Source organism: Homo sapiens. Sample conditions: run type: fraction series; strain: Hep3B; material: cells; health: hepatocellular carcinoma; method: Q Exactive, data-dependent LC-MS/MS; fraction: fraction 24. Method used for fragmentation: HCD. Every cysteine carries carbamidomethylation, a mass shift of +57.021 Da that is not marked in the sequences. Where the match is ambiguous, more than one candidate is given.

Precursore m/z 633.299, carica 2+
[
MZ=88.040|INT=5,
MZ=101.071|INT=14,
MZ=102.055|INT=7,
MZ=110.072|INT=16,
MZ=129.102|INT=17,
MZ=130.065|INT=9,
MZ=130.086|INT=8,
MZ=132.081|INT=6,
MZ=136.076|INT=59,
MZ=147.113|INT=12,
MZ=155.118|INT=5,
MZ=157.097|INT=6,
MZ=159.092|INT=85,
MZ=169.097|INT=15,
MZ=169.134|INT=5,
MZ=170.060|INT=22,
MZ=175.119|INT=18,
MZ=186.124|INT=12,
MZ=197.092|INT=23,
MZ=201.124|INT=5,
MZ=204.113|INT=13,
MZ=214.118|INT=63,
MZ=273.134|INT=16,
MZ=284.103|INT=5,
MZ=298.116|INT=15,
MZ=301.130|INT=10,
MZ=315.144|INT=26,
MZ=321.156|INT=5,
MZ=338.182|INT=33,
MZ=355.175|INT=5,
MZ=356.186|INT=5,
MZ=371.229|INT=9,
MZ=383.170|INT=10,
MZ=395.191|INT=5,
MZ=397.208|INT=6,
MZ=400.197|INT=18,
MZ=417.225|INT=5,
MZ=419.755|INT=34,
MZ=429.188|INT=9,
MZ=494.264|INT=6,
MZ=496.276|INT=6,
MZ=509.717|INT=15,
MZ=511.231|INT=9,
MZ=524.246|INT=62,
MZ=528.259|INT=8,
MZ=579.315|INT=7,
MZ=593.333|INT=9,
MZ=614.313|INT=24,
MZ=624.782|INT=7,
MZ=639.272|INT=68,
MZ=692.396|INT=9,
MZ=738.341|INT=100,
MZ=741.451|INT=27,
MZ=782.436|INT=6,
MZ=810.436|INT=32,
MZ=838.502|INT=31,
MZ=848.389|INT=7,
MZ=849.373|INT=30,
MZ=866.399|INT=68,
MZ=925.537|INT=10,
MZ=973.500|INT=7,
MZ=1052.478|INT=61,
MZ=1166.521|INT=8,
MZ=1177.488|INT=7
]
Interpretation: VNWQVDGEYR (prob. 0.99)
Theoretical neutral mass: 1264.5836 Da; Intensity explained: 67%; From protein: Mitochondrial import receptor subunit TOM40 homolog (TOMM40, O96008)
Annotated peaks:
* 88.040 = imm. D
* 101.071 = imm. Q
* 102.055 = imm. E
* 136.076 = imm. Y
* 159.092 = imm. W
* 175.119 = y_1
* 186.124 = a_2
* 197.092 = b_2-NH3
* 214.118 = b_2
* 273.134 = internal NW-CO
* 301.130 = internal NW
* 315.144 = internal WQ
* 321.156 = y_2-NH3
* 338.182 = y_2
* 383.170 = b_3-NH3
* 400.197 = b_3
* 429.188 = internal NWQ
* 511.231 = b_4-NH3
* 524.246 = y_4
* 528.259 = b_4
* 624.782 = precursor-NH3++
* 639.272 = y_5
* 738.341 = y_6
* 848.389 = y_7-H2O
* 849.373 = y_7-NH3
* 866.399 = y_7
* 1052.478 = y_8
* 1166.521 = y_9